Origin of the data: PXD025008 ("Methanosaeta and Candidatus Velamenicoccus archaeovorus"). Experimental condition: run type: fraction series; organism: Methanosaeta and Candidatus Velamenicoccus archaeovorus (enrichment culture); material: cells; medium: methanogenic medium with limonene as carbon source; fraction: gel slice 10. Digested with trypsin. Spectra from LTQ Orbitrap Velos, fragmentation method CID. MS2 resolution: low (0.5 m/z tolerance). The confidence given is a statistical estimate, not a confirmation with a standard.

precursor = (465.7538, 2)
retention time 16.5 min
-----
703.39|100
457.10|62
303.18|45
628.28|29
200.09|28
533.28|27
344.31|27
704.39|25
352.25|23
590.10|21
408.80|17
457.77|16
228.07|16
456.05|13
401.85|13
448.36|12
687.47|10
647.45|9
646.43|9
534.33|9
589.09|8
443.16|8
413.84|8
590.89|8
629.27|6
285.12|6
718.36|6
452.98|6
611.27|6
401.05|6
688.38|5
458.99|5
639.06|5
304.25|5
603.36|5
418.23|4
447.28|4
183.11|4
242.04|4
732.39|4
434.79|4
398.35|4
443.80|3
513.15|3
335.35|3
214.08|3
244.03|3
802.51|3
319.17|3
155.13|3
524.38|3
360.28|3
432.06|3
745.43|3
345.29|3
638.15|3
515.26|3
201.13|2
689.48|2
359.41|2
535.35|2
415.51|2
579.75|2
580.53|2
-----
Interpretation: NIGLDDKR
Confidence: 0.99
Molecular formula: C38H67N13O14
Monoisotopic mass: 929.4930 Da
Cleavages seen: 6 of 7
Precursor neutral mass: 929.493 Da
Labelled peaks:
-----
703.39|100 [y6]
457.10|62 [p-H2O^2+]
303.18|45 [y2]
628.28|29 [b6]
200.09|28 [a2]
533.28|27 [y4]
344.31|27 [n/a]
704.39|25 [y6 13C]
352.25|23 [y6^2+]
590.10|21 [n/a]
408.80|17 [y7^2+]
457.77|16 [n/a]
228.07|16 [b2]
456.05|13 [n/a]
401.85|13 [n/a]
448.36|12 [n/a]
687.47|10 [n/a]
647.45|9 [n/a]
646.43|9 [y5]
534.33|9 [y4 13C]
589.09|8 [n/a]
443.16|8 [n/a]
413.84|8 [n/a]
590.89|8 [n/a]
629.27|6 [n/a]
285.12|6 [b3]
718.36|6 [n/a]
452.98|6 [n/a]
611.27|6 [b6-NH3]
401.05|6 [n/a]
688.38|5 [n/a]
458.99|5 [n/a]
639.06|5 [n/a]
304.25|5 [n/a]
603.36|5 [n/a]
418.23|4 [y3]
447.28|4 [n/a]
183.11|4 [n/a]
242.04|4 [n/a]
732.39|4 [n/a]
434.79|4 [n/a]
398.35|4 [b4]
443.80|3 [n/a]
513.15|3 [n/a]
335.35|3 [n/a]
214.08|3 [n/a]
244.03|3 [n/a]
802.51|3 [n/a]
319.17|3 [n/a]
155.13|3 [n/a]
524.38|3 [n/a]
360.28|3 [n/a]
432.06|3 [n/a]
745.43|3 [n/a]
345.29|3 [n/a]
638.15|3 [n/a]
515.26|3 [y4-H2O]
201.13|2 [n/a]
689.48|2 [n/a]
359.41|2 [n/a]
535.35|2 [n/a]
415.51|2 [n/a]
579.75|2 [n/a]
580.53|2 [n/a]
-----